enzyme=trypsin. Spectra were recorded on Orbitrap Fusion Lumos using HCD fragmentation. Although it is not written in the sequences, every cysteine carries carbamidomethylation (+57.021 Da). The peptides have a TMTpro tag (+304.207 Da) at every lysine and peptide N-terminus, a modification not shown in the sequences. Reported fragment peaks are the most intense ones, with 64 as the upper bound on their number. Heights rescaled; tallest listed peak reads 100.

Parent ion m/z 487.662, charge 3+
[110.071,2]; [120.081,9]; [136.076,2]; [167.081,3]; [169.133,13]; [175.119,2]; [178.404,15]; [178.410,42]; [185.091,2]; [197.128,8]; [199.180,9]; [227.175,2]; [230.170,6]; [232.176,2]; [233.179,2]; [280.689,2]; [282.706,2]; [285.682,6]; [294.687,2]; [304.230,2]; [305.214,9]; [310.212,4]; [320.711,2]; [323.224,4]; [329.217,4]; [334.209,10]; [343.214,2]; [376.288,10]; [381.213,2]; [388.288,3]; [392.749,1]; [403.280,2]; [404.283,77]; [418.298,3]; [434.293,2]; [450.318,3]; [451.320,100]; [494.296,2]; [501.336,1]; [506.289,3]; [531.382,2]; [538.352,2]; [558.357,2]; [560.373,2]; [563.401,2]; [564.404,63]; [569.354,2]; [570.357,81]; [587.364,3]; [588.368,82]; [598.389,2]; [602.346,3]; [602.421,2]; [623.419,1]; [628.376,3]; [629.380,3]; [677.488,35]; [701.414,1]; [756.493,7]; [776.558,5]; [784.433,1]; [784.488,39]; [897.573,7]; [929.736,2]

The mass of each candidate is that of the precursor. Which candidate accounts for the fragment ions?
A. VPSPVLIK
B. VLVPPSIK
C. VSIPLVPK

VPSPVLIK, listed as A. A count of matched b and y ions gives 10 for A, 5 for B and 2 for C.

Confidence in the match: 99%
Fragment ions:
| m/z | ion |
|---|---|
| 167.08 | internal PS-H2O |
| 169.13 | internal PV-CO |
| 185.09 | internal PS |
| 197.13 | internal PV |
| 199.18 | internal LI-CO |
| 227.18 | internal LI |
| 282.71 | y2++ |
| 305.21 | cleaved tag |
| 310.21 | internal PVL |
| 376.29 | a1 |
| 381.21 | internal PSPV |
| 404.28 | b1 |
| 434.29 | y1-NH3 |
| 451.32 | y1 |
| 494.30 | internal PSPVL |
| 501.34 | b2 |
| 560.37 | a3 |
| 564.40 | y2 |
| 570.36 | b3-H2O |
| 588.37 | b3 |
| 677.49 | y3 |
| 756.49 | a5 |
| 776.56 | y4 |
| 784.49 | b5 |
| 897.57 | b6 |